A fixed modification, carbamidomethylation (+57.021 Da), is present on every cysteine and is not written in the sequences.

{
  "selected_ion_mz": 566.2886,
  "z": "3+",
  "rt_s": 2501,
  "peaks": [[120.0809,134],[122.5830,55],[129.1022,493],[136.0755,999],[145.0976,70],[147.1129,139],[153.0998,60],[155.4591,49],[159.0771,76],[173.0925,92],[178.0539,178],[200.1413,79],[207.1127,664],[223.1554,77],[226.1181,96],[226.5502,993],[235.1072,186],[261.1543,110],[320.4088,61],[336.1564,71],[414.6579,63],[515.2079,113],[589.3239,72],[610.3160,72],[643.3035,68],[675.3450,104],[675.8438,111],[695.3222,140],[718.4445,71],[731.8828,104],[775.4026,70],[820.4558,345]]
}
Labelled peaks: Imm-F (120.0809), y1-H2O (129.1022), Imm-Y (136.0755), y1 (147.1129), y3-NH3^2 (173.0925), a2 (207.1127), b2 (235.1072), y2 (261.1543), y10^2 (589.3239), y5 (610.3160), y12^2 (675.3450), y12^2 iso1 (675.8438), y13^2 (731.8828), y7 (820.4558)
Assignment: AYLGDNDKPIFTTNK - 0.99
Mods: none
Precursor error: -1.7 ppm
Intensity explained: 60%
Cleavages seen: 7 of 14
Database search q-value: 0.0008
Precursor neutral mass: 1695.844 Da

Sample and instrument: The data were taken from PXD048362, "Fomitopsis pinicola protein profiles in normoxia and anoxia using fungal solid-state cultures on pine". The sample originates from Fomitopsis pinicola. Digested with trypsin. Measured on Orbitrap Exploris 480.